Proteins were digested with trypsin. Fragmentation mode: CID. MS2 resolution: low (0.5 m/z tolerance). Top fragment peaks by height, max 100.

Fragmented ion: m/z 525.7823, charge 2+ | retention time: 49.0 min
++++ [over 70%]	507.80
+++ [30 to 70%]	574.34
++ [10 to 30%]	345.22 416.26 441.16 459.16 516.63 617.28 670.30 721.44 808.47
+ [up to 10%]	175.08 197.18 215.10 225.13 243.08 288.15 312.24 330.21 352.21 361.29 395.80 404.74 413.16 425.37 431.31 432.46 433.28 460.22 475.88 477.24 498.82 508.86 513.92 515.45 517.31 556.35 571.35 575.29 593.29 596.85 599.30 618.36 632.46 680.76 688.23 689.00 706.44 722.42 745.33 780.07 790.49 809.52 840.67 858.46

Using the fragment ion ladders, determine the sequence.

The precursor is at m/z 525.7823, its charge is 2+, and its neutral mass is 1049.550 Da.

y series, read from the C-terminus, starting from water plus a proton (19.018):
y1 175.08: +156.06 = R
y2 288.15: +113.07 = L/I
y3 345.22: +57.07 = G
y4 416.26: +71.04 = A
y5 517.31: +101.05 = T
y6 574.34: +57.03 = G
y7 721.44: +147.10 = F
y8 808.47: +87.03 = S
Beyond the last y ion, up to the whole peptide (MH+): 242.09 = a mass that would fit E + L/I, or K/Q + N

b ions read from the N-terminal end; the starting point is a proton (1.007):
b2 243.08: +242.07 = a mass that would fit E + L/I, or K/Q + N
b3 330.21: +87.13 = S

Sequence with mass gaps: <gap 242.07>SFGTAGLR. Each L may be isoleucine.

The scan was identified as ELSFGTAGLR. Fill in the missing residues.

242.07 Da is EL, whose residues add up to 242.127.
Peptide mass: 1049.551 Da (calculated).

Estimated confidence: firm, 99%
Marked peaks:
175.08,y1
288.15,y2
345.22,y3
416.26,y4
517.31,y5
574.34,y6
721.44,y7
361.29,y7^2
808.47,y8
404.74,y8^2
243.08,b2
330.21,b3
556.35,y6-18
395.80,y8-18^2
225.13,b2-18
312.24,b3-18
459.16,b4-18
617.28,b6-18
745.33,b8-18
858.46,b9-18
215.10,a2
516.63,p-18^2
460.22,b4-18 isotope
575.29,y6 isotope
618.36,b6-18 isotope
722.42,y7 isotope
809.52,y8 isotope